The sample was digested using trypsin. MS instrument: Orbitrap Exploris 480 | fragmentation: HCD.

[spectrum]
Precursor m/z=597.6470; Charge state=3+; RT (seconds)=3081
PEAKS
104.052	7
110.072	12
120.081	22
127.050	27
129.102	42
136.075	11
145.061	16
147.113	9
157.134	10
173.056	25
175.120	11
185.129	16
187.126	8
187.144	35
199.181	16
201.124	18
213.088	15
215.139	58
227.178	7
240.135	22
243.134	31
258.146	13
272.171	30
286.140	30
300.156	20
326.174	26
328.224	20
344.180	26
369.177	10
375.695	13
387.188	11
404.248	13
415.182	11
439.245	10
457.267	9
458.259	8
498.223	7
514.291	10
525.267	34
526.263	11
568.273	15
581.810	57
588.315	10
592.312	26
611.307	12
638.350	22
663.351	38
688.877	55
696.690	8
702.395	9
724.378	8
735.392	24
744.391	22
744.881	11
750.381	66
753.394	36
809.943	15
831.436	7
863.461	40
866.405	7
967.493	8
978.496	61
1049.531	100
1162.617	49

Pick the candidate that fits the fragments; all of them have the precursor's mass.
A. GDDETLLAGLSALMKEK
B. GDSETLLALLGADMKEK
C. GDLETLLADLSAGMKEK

C. Matched b and y ions per candidate: 4 for A, 4 for B and 19 for C.

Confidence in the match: very high
Labelled peaks: [(104.052, "Imm-M"), (129.102, "y1-H2O+"), (145.061, "a2+"), (147.113, "y1+"), (157.134, "int. LA-CO"), (173.056, "b2+"), (185.129, "int. LA"), (187.144, "int. TL-CO"), (199.181, "int. LL-CO"), (201.124, "int. LS"), (215.139, "int. TL"), (227.178, "int. LL"), (243.134, "int. LE"), (258.146, "a3+"), (286.140, "b3+"), (300.156, "int. LAD"), (328.224, "int. TLL"), (344.180, "int. LET"), (375.695, "y7++"), (387.188, "a4+"), (404.248, "y3+"), (415.182, "b4+"), (457.267, "int. LETL"), (498.223, "b5-H2O+"), (525.267, "y10++"), (581.810, "y11++"), (592.312, "y5+"), (611.307, "b6-H2O+"), (638.350, "y12++"), (663.351, "y6+"), (688.877, "y13++"), (724.378, "b7-H2O+"), (744.391, "y14-H2O++"), (744.881, "y14-NH3++"), (750.381, "y7+"), (753.394, "y14++"), (809.943, "y15++"), (863.461, "y8+"), (978.496, "y9+"), (1049.531, "y10+"), (1162.617, "y11+")]